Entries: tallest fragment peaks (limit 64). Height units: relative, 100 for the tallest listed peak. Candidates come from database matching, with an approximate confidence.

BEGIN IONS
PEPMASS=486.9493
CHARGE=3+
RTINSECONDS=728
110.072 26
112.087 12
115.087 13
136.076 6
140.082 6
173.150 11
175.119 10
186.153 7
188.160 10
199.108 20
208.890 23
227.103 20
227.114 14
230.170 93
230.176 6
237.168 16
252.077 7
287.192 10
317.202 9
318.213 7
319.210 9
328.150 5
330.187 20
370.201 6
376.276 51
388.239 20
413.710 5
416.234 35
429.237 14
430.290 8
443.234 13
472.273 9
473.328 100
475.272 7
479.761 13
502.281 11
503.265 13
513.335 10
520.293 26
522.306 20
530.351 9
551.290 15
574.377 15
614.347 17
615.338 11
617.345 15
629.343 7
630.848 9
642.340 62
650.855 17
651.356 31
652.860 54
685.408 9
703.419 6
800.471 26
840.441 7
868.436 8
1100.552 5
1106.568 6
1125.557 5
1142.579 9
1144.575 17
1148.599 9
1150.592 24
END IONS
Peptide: (+229.16)-GESRPETPK(+229.16), secure
Calculated monoisotopic mass: 1457.8244 Da
Precursor mass error: +1.2 ppm
Matched intensity: 49%
Bond coverage: 8 of 8
From protein: Nipped-B-like protein (NIPBL, Q6KC79)
Order taken from the database: none
Annotated peaks: 376.28 is y1 | 473.33 is y2 | 237.17 is y2^2 | 574.38 is y3 | 703.42 is y4 | 800.47 is y5 | 522.31 is y7^2 | 287.19 is b1 | 416.23 is b2 | 503.27 is b3 | 330.19 is b4^2 | 443.23 is b6^2 | 685.41 is y4-18 | 642.34 is b4-17 | 370.20 is b5-17^2 | 868.44 is b6-17 | 388.24 is a2 | 475.27 is a3 | 328.15 is internal-PET | 112.09 is imm(R-17) | 230.17 is intact tag

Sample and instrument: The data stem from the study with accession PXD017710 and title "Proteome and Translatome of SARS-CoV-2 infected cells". Material from Homo sapiens was analysed. Sample conditions: run type: fraction series; material: cells; fraction: 3. Peptides were generated by digestion with trypsin. Acquired on Q Exactive HF with HCD.